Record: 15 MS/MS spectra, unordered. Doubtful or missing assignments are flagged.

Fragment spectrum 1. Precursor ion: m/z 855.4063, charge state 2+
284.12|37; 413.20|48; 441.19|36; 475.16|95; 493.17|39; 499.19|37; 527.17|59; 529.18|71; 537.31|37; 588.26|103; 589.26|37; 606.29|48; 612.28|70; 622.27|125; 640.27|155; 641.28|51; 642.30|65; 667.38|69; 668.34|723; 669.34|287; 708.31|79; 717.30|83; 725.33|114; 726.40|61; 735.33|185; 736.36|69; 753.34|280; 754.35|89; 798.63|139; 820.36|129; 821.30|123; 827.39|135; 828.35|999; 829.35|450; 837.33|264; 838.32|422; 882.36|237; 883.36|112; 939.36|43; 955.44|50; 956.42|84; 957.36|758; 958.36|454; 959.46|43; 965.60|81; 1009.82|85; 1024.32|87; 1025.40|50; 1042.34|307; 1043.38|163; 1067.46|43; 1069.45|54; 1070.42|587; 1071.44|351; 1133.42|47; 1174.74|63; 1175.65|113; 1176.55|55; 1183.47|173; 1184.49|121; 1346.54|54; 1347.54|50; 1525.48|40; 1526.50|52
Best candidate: FSEYLLEC(+57.02)PSAEVR(+10.01)
Confidence: 99%
Calculated monoisotopic mass: 1708.8006 Da | Matched intensity: 72%
Peaks accounted for:
* 828.35 = y7
* 957.36 = y8
* 668.34 = y6
* 1070.42 = y9
* 958.36 = y8 M+1
* 829.35 = y7 M+1
* 1071.44 = y9 M+1
* 1042.34 = b8
* 669.34 = y6 M+1
* 753.34 = b6
* 882.36 = b7
* 735.33 = b6-H2O
* 1183.47 = y10
* 1043.38 = b8 M+1
* 640.27 = b5
* 622.27 = b5-H2O
* 1184.49 = y10 M+1
* 725.33 = a6
* 883.36 = b7 M+1
* 754.35 = b6 M+1
* 1024.32 = b8-H2O
* 612.28 = a5
* 736.36 = b6-H2O M+1
* 527.17 = b4
* 1346.54 = y11
* 641.28 = b5 M+1
* 1347.54 = y11 M+1
* 413.20 = y3
* 939.36 = y8-H2O
* 499.19 = a4
* 284.12 = y2

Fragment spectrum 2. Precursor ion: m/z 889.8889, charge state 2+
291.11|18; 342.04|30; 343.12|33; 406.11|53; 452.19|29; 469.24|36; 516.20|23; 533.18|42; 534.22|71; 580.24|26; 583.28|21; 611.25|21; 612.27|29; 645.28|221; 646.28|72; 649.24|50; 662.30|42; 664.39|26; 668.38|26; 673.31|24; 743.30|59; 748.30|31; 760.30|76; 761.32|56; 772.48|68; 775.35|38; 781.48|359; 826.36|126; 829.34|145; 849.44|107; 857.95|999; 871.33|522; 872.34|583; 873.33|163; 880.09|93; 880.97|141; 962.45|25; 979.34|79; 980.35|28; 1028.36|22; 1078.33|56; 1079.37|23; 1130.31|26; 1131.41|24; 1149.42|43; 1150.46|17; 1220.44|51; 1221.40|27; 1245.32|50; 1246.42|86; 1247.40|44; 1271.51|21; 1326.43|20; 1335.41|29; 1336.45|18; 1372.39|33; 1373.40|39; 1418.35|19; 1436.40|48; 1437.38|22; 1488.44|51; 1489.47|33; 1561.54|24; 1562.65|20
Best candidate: GC(+57.02)PEDAAVC(+57.02)AVDKN(+0.98)GSK
Confidence: 98%
Calculated monoisotopic mass: 1777.7611 Da | Matched intensity: 26%
Peaks accounted for:
* 781.48 = y15²⁺
* 880.97 = prec-H2O²⁺
* 979.34 = y9
* 534.22 = y5
* 1078.33 = y10
* 406.11 = y4
* 1220.44 = y12
* 1488.44 = b14
* 1245.32 = b12
* 649.24 = y6
* 1149.42 = y11
* 1373.40 = b13
* 1489.47 = b14 M+1
* 748.30 = y7
* 1335.41 = y13
* 980.35 = y9 M+1
* 1221.40 = y12 M+1
* 668.38 = y13²⁺
* 1130.31 = b11
* 1561.54 = y15
* 516.20 = y5-H2O
* 1079.37 = y10 M+1
* 1562.65 = y15 M+1
* 291.11 = y3
* 1336.45 = y13 M+1
* 1150.46 = y11 M+1

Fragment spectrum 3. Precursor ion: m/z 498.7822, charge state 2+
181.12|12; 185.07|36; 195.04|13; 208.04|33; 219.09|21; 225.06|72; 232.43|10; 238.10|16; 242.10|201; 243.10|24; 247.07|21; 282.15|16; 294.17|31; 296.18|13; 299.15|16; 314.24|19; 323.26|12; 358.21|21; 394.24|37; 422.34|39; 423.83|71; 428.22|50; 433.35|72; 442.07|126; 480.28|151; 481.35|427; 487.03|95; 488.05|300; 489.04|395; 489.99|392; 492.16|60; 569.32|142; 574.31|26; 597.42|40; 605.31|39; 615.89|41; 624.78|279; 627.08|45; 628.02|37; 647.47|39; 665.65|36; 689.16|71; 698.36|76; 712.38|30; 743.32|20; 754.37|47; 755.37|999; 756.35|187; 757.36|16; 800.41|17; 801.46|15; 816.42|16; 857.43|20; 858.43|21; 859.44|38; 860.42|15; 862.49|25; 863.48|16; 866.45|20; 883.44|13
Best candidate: LQGEFQLR(+6.02)
Confidence: 99%
Calculated monoisotopic mass: 995.5496 Da | Matched intensity: 38%
Peaks accounted for:
* 755.37 = y6
* 242.10 = b2
* 756.35 = y6 M+1
* 569.32 = y4
* 442.07 = y7²⁺
* 698.36 = y5
* 225.06 = b2-NH3
* 428.22 = b4
* 422.34 = y3
* 294.17 = y2
* 816.42 = b7
* 181.12 = y1

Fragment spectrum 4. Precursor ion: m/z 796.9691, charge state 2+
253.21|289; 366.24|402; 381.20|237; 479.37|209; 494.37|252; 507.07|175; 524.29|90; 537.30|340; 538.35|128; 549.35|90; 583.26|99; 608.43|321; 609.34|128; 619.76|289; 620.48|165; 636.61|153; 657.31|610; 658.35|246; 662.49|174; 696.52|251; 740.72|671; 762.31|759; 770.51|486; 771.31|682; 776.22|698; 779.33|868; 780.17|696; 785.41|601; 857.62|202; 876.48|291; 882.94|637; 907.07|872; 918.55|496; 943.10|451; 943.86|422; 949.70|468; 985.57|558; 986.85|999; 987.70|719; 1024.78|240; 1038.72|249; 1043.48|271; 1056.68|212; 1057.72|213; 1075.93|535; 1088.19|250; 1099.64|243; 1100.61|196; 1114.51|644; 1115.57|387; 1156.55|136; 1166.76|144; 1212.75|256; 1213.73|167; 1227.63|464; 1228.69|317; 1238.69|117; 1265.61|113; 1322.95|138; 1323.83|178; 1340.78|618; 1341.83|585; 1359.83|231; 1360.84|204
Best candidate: (+26.02)-LIILENTIYLFSK
Confidence: 80%
Peaks accounted for:
* 1114.51 = y9
* 1340.78 = y11
* 657.31 = y5
* 1341.83 = y11 M+1
* 985.57 = y8
* 918.55 = b8-H2O
* 770.51 = y6
* 1227.63 = y10
* 366.24 = b3
* 1115.57 = y9 M+1
* 608.43 = b5
* 1228.69 = y10 M+1
* 253.21 = b2
* 1212.75 = b10
* 494.37 = y4
* 658.35 = y5 M+1
* 1099.64 = b9
* 381.20 = y3
* 1359.83 = b11
* 479.37 = b4
* 1360.84 = b11 M+1
* 1100.61 = b9 M+1
* 1213.73 = b10 M+1
* 609.34 = b5 M+1

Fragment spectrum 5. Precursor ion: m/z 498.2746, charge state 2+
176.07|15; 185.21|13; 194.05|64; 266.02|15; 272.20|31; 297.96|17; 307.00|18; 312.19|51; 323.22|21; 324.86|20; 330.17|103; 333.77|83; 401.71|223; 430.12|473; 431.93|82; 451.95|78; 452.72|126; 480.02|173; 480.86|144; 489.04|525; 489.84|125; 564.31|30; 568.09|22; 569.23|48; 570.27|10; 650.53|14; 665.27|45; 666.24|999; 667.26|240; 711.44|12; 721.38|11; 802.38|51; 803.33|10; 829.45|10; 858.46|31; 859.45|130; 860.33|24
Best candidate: K(+8.01)GK(+8.01)PHC(+57.02)SR(+10.01)
Confidence: 99%
Calculated monoisotopic mass: 994.5341 Da | Matched intensity: 76%
Peaks accounted for:
* 666.24 = y5
* 489.04 = prec-H2O²⁺
* 430.12 = y7²⁺
* 667.26 = y5 M+1
* 401.71 = y6²⁺
* 859.45 = y7
* 330.17 = b3
* 333.77 = y5²⁺
* 194.05 = b2
* 802.38 = y6
* 312.19 = b3-H2O
* 569.23 = y4
* 272.20 = y2
* 564.31 = b5
* 860.33 = y7 M+1
* 176.07 = b2-H2O
* 803.33 = y6 M+1
* 570.27 = y4 M+1

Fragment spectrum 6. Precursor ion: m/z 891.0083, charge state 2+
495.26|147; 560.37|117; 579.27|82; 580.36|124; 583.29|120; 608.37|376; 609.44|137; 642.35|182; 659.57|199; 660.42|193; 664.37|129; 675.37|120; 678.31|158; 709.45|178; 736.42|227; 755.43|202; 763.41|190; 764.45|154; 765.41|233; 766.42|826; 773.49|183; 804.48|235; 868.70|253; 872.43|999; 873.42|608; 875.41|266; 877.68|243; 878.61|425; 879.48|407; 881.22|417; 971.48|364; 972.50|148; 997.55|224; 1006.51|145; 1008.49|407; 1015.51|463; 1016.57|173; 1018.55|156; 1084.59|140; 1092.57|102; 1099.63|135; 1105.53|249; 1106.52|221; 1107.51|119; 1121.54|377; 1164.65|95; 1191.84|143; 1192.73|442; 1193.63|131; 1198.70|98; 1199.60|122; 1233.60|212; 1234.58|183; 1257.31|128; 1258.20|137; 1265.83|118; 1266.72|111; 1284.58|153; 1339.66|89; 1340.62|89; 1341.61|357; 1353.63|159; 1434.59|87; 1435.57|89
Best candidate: VGLGLGYLELPQINYK(+4.03)
Confidence: 90%
Calculated monoisotopic mass: 1780.0073 Da | Matched intensity: 29%
Peaks accounted for:
* 766.42 = y6
* 1015.51 = b10
* 879.48 = y7
* 1008.49 = y8
* 1121.54 = y9
* 1341.61 = y11
* 997.55 = b10-H2O
* 755.43 = b8-H2O
* 773.49 = b8
* 642.35 = b7-H2O
* 1016.57 = b10 M+1
* 1353.63 = b13
* 1284.58 = y10
* 1084.59 = a11

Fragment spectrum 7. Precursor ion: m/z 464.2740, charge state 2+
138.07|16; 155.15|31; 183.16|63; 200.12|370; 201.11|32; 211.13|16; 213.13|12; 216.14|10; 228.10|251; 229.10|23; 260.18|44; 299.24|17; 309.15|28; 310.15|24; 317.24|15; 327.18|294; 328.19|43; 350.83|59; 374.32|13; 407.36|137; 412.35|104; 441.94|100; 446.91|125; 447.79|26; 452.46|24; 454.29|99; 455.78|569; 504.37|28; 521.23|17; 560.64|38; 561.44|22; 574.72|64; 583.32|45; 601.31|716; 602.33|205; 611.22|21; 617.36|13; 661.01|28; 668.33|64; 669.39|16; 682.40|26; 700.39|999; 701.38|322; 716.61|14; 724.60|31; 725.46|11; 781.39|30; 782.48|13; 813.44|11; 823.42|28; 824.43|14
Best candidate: NLVFH(+57.02)LK
Confidence: 70%
Peaks accounted for:
* 700.39 = y5
* 601.31 = y4
* 200.12 = a2
* 701.38 = y5 M+1
* 327.18 = b3
* 228.10 = b2
* 602.33 = y4 M+1
* 407.36 = y6²⁺
* 454.29 = y3
* 668.33 = b5
* 350.83 = y5²⁺
* 583.32 = y4-H2O
* 260.18 = y2
* 781.39 = b6
* 309.15 = b3-H2O
* 682.40 = y5-H2O
* 669.39 = b5 M+1
* 211.13 = b2-NH3
* 782.48 = b6 M+1

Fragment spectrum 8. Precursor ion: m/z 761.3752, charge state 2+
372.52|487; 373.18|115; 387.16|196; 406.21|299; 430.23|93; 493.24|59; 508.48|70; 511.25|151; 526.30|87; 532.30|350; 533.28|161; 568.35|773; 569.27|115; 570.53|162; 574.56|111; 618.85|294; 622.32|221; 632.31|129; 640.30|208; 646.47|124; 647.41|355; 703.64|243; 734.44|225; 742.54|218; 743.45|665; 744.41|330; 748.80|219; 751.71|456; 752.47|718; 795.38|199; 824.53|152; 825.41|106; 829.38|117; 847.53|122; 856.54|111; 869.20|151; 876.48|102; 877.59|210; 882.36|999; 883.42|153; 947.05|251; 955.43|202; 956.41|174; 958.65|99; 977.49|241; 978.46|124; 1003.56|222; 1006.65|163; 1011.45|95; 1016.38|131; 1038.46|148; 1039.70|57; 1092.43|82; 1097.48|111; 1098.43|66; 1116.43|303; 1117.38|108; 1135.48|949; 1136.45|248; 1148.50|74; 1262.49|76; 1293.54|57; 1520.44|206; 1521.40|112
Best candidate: LGDTPGVSYSDIAAR
Confidence: 75%
Peaks accounted for:
* 882.36 = y8
* 1135.48 = y11
* 568.35 = y11²⁺
* 752.47 = prec-H2O²⁺
* 618.85 = y12²⁺
* 1136.45 = y11 M+1
* 977.49 = b10
* 622.32 = b7-H2O
* 640.30 = b7
* 795.38 = y7
* 387.16 = b4
* 883.42 = y8 M+1
* 1038.46 = y10
* 632.31 = y6
* 978.46 = b10 M+1
* 430.23 = y4
* 1092.43 = b11

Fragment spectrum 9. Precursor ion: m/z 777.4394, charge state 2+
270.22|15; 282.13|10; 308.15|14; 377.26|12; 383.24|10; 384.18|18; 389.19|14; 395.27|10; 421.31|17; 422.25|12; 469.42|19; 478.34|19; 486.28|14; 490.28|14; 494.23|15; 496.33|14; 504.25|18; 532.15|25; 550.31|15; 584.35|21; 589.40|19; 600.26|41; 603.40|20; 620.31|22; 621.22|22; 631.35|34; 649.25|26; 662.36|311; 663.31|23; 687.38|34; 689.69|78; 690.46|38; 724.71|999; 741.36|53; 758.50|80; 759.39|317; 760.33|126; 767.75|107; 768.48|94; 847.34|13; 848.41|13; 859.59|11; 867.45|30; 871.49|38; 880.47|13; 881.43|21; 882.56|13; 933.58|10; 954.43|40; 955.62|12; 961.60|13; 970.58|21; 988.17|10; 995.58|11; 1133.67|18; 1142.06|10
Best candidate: GHLLYVALSPGQHR(+6.02)
Confidence: 50%
Peaks accounted for:
* 768.48 = prec-H2O²⁺
* 600.26 = y5
* 954.43 = b9
* 871.49 = y8
* 687.38 = y6
* 867.45 = b8
* 584.35 = b5
* 970.58 = y9
* 955.62 = b9 M+1

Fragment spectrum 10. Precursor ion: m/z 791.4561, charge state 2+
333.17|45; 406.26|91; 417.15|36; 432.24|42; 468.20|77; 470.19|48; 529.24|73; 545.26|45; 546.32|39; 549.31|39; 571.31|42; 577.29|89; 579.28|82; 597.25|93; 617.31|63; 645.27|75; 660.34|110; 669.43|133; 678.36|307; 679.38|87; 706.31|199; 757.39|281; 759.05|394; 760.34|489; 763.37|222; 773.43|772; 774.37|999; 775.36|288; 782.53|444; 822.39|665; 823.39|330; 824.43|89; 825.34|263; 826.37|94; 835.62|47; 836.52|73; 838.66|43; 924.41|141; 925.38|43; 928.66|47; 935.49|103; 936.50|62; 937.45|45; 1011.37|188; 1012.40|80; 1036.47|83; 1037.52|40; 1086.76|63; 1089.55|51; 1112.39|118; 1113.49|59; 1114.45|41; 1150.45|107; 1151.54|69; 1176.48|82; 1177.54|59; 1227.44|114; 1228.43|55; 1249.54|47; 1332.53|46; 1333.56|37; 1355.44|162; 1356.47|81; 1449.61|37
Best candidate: K(+4.03)AEVNTIPGFDGVVK(+4.03)
Confidence: 99%
Calculated monoisotopic mass: 1580.9014 Da | Matched intensity: 32%
Peaks accounted for:
* 822.39 = y8
* 760.34 = b7
* 782.53 = prec-H2O²⁺
* 823.39 = y8 M+1
* 1150.45 = y11
* 935.49 = y9
* 406.26 = y4
* 1036.47 = y10
* 1176.48 = b11
* 468.20 = y9²⁺
* 529.24 = b5-NH3
* 1151.54 = y11 M+1
* 936.50 = y9 M+1
* 1177.54 = b11 M+1
* 1249.54 = y12
* 1332.53 = b13
* 333.17 = b3
* 432.24 = b4
* 1037.52 = y10 M+1
* 1333.56 = b13 M+1
* 1449.61 = y14

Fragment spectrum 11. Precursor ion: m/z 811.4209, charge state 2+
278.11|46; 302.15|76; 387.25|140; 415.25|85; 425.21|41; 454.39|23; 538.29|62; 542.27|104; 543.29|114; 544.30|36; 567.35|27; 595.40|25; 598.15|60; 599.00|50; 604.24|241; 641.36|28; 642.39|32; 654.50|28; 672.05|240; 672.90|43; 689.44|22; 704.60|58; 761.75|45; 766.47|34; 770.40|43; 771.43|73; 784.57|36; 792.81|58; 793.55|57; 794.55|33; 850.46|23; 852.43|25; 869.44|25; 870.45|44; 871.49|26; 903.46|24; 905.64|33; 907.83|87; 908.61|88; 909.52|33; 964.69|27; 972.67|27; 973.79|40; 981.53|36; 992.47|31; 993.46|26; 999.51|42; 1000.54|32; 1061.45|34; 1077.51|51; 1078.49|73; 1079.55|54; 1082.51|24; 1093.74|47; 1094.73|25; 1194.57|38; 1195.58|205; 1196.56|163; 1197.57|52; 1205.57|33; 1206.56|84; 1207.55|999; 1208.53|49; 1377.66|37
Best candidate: IMGIPEEEQMGLLR(+6.02)
Confidence: 65%
Peaks accounted for:
* 1207.55 = y10
* 604.24 = y10²⁺
* 387.25 = a4
* 415.25 = b4
* 302.15 = b3
* 1208.53 = y10 M+1
* 770.40 = b7
* 999.51 = a9
* 1377.66 = y12
* 981.53 = y8
* 641.36 = b6
* 595.40 = y5
* 852.43 = y7
* 689.44 = y12²⁺

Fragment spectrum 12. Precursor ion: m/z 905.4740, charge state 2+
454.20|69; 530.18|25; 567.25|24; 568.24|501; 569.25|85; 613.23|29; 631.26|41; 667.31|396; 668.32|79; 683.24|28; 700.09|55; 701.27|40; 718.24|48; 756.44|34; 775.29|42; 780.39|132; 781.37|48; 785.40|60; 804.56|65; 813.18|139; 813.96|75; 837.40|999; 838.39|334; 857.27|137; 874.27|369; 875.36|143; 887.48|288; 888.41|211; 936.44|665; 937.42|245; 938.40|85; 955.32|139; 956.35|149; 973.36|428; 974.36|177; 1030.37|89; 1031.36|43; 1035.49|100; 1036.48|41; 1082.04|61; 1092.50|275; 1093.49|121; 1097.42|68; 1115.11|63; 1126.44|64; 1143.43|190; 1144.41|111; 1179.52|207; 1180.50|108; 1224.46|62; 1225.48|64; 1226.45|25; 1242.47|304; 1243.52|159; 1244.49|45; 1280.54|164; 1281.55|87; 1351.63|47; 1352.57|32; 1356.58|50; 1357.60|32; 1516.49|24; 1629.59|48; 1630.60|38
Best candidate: AINC(+57.02)ATSGVVGLVNC(+57.02)LR(+6.02)
Confidence: 99%
Calculated monoisotopic mass: 1808.9333 Da | Matched intensity: 88%
Peaks accounted for:
* 837.40 = y7
* 936.44 = y8
* 568.24 = y4
* 973.36 = b10
* 667.31 = y5
* 874.27 = b9
* 838.39 = y7 M+1
* 1242.47 = b13
* 1092.50 = y10
* 937.42 = y8 M+1
* 1179.52 = y11
* 1143.43 = b12
* 974.36 = b10 M+1
* 1280.54 = y12
* 1243.52 = b13 M+1
* 956.35 = b10-NH3
* 875.36 = b9 M+1
* 813.18 = y15²⁺
* 955.32 = b10-H2O
* 857.27 = b9-NH3
* 780.39 = y6
* 1093.49 = y10 M+1
* 1144.41 = b12 M+1
* 1180.50 = y11 M+1
* 1035.49 = y9
* 1030.37 = b11
* 1281.55 = y12 M+1
* 569.25 = y4 M+1
* 668.32 = y5 M+1
* 454.20 = y3
* 1126.44 = b12-NH3
* 1225.48 = b13-NH3
* 1224.46 = b13-H2O
* 700.09 = b7-H2O
* 1356.58 = b14
* 718.24 = b7
* 781.37 = y6 M+1
* 1629.59 = b16
* 1351.63 = y13
* 1031.36 = b11 M+1
* 775.29 = b8
* 1036.48 = y9 M+1
* 631.26 = b6
* 1630.60 = b16 M+1
* 756.44 = y14²⁺
* 1352.57 = y13 M+1
* 1357.60 = b14 M+1
* 613.23 = b6-H2O
* 530.18 = b5
* 1226.45 = b13-NH3 M+1
* 1516.49 = b15

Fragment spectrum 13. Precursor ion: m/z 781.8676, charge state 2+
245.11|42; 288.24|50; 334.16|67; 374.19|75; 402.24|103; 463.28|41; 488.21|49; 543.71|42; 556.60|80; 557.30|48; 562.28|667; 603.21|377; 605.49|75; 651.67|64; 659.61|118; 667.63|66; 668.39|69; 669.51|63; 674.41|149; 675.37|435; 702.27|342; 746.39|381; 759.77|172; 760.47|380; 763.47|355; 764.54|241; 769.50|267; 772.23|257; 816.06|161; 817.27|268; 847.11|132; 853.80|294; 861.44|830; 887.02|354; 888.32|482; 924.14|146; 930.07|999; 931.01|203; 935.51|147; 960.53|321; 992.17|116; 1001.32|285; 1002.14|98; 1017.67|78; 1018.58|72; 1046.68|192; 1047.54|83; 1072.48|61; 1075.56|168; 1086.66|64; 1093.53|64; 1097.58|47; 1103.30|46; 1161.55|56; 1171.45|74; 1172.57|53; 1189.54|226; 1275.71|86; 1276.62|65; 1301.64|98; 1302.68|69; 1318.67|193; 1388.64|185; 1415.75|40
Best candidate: (+26.02)-AFENDVDALC(+57.02)NLR
Confidence: 90%
Calculated monoisotopic mass: 1561.7195 Da | Matched intensity: 49%
Peaks accounted for:
* 861.44 = y7
* 562.28 = y4
* 888.32 = b8
* 675.37 = y5
* 746.39 = y6
* 603.21 = b5
* 702.27 = b6
* 960.53 = y8
* 1001.32 = b9
* 817.27 = b7
* 1189.54 = y10
* 1318.67 = y11
* 1388.64 = b12
* 1075.56 = y9
* 402.24 = y3
* 1301.64 = y11-NH3
* 1002.14 = b9 M+1
* 374.19 = b3
* 1171.45 = y10-H2O
* 1302.68 = y11-NH3 M+1
* 1161.55 = b10
* 288.24 = y2
* 488.21 = b4
* 245.11 = b2

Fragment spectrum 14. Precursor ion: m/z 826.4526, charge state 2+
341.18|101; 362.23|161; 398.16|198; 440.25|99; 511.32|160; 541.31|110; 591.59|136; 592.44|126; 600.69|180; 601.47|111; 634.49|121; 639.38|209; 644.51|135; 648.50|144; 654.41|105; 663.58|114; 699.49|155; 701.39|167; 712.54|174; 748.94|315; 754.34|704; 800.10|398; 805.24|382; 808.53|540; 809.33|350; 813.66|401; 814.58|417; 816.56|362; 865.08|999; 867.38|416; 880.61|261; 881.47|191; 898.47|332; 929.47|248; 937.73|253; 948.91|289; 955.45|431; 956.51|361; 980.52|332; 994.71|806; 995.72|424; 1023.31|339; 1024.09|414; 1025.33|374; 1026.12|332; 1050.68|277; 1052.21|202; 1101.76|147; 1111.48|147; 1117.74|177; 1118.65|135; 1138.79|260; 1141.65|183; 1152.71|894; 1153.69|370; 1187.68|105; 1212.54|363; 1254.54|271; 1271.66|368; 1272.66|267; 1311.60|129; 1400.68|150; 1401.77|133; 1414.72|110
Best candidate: NLLVTMLIDQLC(+57.02)GR(+6.02)
Confidence: 99%
Calculated monoisotopic mass: 1650.8893 Da | Matched intensity: 22%
Peaks accounted for:
* 754.34 = y6
* 867.38 = y7
* 1212.54 = y10
* 980.52 = y8
* 898.47 = b8
* 1254.54 = b11
* 639.38 = y5
* 398.16 = y3
* 1141.65 = b10
* 511.32 = y4
* 1111.48 = y9
* 1311.60 = y11
* 541.31 = b5
* 1414.72 = b12
* 654.41 = b6-H2O
* 341.18 = b3
* 440.25 = b4

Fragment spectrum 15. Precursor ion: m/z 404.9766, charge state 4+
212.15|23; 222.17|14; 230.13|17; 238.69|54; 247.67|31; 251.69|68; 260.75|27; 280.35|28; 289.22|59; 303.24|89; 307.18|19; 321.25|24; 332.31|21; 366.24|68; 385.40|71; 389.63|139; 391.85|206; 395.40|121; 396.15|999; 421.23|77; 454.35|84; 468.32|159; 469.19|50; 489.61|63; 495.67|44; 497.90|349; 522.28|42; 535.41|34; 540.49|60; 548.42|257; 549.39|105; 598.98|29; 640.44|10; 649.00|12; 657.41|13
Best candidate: R(+6.02)GSNTTSHLHQAVAK(+4.03)
Confidence: 99%
Calculated monoisotopic mass: 1615.8788 Da | Matched intensity: 31%
Peaks accounted for:
* 497.90 = y9²⁺
* 548.42 = y10²⁺
* 303.24 = y3-H2O or y8³⁺
* 454.35 = y8²⁺
* 421.23 = b4
* 289.22 = b3-H2O
* 522.28 = b5
* 598.98 = y11²⁺
* 260.75 = y5²⁺
* 321.25 = y3
* 307.18 = b3
* 657.41 = y6

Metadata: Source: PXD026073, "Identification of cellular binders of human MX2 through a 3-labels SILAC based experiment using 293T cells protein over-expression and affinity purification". Sample species: Homo sapiens. The study searches for cellular proteins that bind the interferon-induced antiviral protein MX2 in human 293T cells. Tagged MX2, MX1, the MX2 R11-13A mutant, GFP or GFP fused to the MX2 amino-terminal domain, or empty vector were over-expressed in cells labelled by 3-plex SILAC, affinity purified, pooled and compared by binding protein ratios. Protein digestion was performed with trypsin. Source instrument: LTQ Orbitrap Velos. The fragment scans are low resolution (about ±0.5 m/z).